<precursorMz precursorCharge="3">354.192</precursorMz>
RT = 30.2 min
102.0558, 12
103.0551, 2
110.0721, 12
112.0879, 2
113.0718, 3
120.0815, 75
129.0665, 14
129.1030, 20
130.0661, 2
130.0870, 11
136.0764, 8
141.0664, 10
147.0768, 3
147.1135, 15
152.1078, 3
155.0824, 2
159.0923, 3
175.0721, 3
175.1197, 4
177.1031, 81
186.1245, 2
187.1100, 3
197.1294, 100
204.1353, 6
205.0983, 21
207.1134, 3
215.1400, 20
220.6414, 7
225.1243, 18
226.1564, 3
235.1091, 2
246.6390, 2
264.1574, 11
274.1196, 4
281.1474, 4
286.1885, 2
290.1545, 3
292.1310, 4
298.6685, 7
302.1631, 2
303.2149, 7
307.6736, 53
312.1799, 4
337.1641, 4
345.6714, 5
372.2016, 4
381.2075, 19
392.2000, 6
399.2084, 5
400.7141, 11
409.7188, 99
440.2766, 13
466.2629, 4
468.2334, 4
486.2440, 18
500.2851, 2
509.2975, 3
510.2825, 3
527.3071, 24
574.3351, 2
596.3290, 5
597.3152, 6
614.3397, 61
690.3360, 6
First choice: ELGFSSHRK (0.99)
Modified residues: none
Molecular formula: C46H73N15O14
Protein: RNA cytidine acetyltransferase (NAT10, Q9H0A0)
Position in protein: 62-70
Stretches of unproven order: none
Matched peaks:
- 409.7188: y_7^2
- 177.1031: int. GF-CO
- 120.0815: immonium F
- 614.3397: y_5
- 307.6736: y_5^2
- 527.3071: y_4
- 205.0983: int. GF
- 215.1400: a_2
- 129.1030: y_1-H2O
- 381.2075: y_6^2
- 225.1243: b_2-H2O
- 147.1135: y_1
- 440.2766: y_3
- 102.0558: a_1
- 110.0721: immonium H
- 400.7141: y_7-H2O^2
- 264.1574: y_4^2
- 130.0870: y_1-NH3
- 303.2149: y_2
- 220.6414: y_3^2
- 298.6685: y_5-H2O^2
- 597.3152: y_5-NH3
- 596.3290: y_5-H2O
- 466.2629: y_8^2
- 292.1310: int. GFS
- 372.2016: y_6-H2O^2
- 468.2334: int. SSHR
- 274.1196: int. GFS-H2O
- 207.1134: int. FS-CO
- 509.2975: y_4-H2O
- 175.0721: int. SS
- 147.0768: int. SS-CO
- 510.2825: y_4-NH3
- 112.0879: immonium R-NH3
- 286.1885: y_2-NH3
- 235.1091: int. FS

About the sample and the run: The sample comes from Homo sapiens. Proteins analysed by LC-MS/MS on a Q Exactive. The sample: method: Q Exactive, LC-MS/MS. Digestion: trypsin. Fragmentation method: HCD.